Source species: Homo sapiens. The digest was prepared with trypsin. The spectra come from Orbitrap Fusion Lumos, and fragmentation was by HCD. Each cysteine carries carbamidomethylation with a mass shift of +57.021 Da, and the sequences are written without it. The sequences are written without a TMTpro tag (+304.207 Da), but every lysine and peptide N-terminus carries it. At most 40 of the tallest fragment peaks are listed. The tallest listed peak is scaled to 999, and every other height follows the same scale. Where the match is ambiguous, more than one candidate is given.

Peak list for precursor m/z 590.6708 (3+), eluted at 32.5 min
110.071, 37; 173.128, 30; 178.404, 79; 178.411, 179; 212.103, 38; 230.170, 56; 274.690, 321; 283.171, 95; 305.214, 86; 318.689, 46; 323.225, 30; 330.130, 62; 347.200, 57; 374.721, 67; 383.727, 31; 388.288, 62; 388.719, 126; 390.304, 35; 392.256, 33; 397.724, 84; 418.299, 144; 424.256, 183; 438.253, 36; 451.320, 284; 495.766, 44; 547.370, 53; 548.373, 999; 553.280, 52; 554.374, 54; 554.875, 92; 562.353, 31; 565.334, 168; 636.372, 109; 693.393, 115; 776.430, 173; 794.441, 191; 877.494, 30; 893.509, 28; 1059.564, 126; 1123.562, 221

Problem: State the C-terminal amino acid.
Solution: K (lysine).

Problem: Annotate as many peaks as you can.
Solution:
451.320	y1+ +K
548.373	y2+ +P
274.690	y2++
877.494	y5+ +DDV
418.299	b1+ +I
565.334	b2+ +M[Oxidation]
636.372	b3+ +A
693.393	b4+ +G
794.441	b5+ +T
893.509	b6+ +V
1123.562	b8+ +DD
776.430	b5-H2O+
1059.564	b8-CH4SO+
390.304	a1+
330.130	internal VDD
305.214	tag ion

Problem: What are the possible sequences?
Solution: IM[Oxidation]AGTVDDVPK
ID confidence: high, 99%
Next best: nothing close

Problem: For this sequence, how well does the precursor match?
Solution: Calculated m/z: 590.6703; error: +0.9 ppm.